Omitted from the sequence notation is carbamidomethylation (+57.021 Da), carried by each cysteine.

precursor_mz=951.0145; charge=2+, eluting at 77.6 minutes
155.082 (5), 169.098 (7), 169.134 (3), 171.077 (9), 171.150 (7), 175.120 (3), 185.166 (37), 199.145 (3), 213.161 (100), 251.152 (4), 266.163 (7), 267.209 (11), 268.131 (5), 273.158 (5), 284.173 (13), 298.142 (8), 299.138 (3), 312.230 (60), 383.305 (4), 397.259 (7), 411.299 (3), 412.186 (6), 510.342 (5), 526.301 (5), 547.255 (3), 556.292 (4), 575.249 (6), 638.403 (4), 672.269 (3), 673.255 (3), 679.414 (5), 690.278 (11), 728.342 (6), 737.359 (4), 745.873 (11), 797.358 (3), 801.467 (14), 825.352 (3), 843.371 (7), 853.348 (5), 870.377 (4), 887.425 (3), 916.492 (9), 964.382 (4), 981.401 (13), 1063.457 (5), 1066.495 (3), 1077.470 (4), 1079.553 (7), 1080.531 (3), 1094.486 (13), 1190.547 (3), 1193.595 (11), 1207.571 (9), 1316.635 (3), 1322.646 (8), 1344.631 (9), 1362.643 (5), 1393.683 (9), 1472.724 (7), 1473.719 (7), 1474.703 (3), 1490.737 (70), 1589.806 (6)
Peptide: VLVVPAENYDYQILHK (confidence 99%)
Theoretical neutral mass: 1900.0094 Da | Error: +2.6 ppm | Bonds covered: 13 of 15 | Protein: Laminin subunit alpha-3 (LAMA3, Q16787) | Residues: 1204-1219 | Taxon: Homo sapiens | Neutral mass: 1900.014 Da
Fragment ions:
155.082 5 n/a
169.098 7 int. PA
169.134 3 n/a
171.077 9 n/a
171.150 7 int. VV-CO
175.120 3 n/a
185.166 37 a2
199.145 3 int. VV
213.161 100 b2
251.152 4 int. LH
266.163 7 y2-H2O
267.209 11 n/a
268.131 5 n/a
273.158 5 n/a
284.173 13 y2
298.142 8 int. PAE
299.138 3 n/a
312.230 60 b3
383.305 4 a4
397.259 7 y3
411.299 3 b4
412.186 6 int. PAEN
510.342 5 y4
526.301 5 n/a
547.255 3 n/a
556.292 4 n/a
575.249 6 int. PAENY
638.403 4 y5
672.269 3 n/a
673.255 3 n/a
679.414 5 n/a
690.278 11 int. PAENYD
728.342 6 n/a
737.359 4 y12-NH3++
745.873 11 y12++
797.358 3 n/a
801.467 14 y6
825.352 3 n/a
843.371 7 n/a
853.348 5 n/a
870.377 4 n/a
887.425 3 n/a
916.492 9 y7
964.382 4 n/a
981.401 13 n/a
1063.457 5 n/a
1066.495 3 n/a
1077.470 4 n/a
1079.553 7 y8
1080.531 3 n/a
1094.486 13 n/a
1190.547 3 n/a
1193.595 11 y9
1207.571 9 n/a
1316.635 3 n/a
1322.646 8 y10
1344.631 9 n/a
1362.643 5 n/a
1393.683 9 y11
1472.724 7 y12-H2O
1473.719 7 y12-NH3
1474.703 3 n/a
1490.737 70 y12
1589.806 6 y13

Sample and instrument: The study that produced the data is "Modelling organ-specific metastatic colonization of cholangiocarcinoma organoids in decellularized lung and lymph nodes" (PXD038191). The sample analysed here came from Homo sapiens. Conditions of this sample: material: decellularized lung tissue. The enzyme used for digestion was trypsin. Fragmentation: HCD; instrument: Orbitrap Fusion Lumos.